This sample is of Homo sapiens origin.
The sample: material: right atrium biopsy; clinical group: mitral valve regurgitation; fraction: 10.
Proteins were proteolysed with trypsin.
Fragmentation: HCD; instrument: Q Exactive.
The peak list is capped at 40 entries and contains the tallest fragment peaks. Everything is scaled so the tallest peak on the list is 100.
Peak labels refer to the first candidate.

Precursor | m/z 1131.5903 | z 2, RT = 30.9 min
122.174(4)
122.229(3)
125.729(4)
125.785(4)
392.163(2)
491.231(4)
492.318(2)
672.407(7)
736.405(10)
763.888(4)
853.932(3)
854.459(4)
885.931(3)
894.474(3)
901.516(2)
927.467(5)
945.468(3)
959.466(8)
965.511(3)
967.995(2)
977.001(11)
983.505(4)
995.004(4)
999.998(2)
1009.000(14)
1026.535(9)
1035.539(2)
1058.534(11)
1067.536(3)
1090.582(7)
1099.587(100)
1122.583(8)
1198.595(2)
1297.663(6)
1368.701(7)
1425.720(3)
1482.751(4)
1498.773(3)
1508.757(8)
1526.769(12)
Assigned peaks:
y4 492.318
y6 +PM[+15.9949] 736.405
y8 +GT 894.474
y9 +A 965.511
y19++ 1067.536
b7 854.459
b8 +E 983.505
b10 +SQ 1198.595
b11 +V 1297.663
b12 +A 1368.701
b13 +G 1425.720
b14 +T 1526.769
b14++ 763.888
b16++ +PM[+15.9949] 885.931
b17++ +F 959.466
b18++ +V 1009.000
b19++ +V 1058.534
y6-CH4SO 672.407
y9-CH4SO 901.516
y19-CH4SO++ 1035.539
b14-H2O 1508.757
b18-H2O++ 999.998
a14 1498.773
p-CH4SO++ 1099.587
p-H2O++ 1122.583
internal PM[+15.9949]F 392.163
internal PM[+15.9949]FV 491.231
ID: KRGHVFEESQVAGTPM[+15.9949]FVVK (prob. 0.99)
Molecular formula: C101H160N28O29S
Precursor error: +1.5 ppm
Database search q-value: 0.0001
From protein: Elongation factor 2 (EEF2, P13639)
Protein's organism: Homo sapiens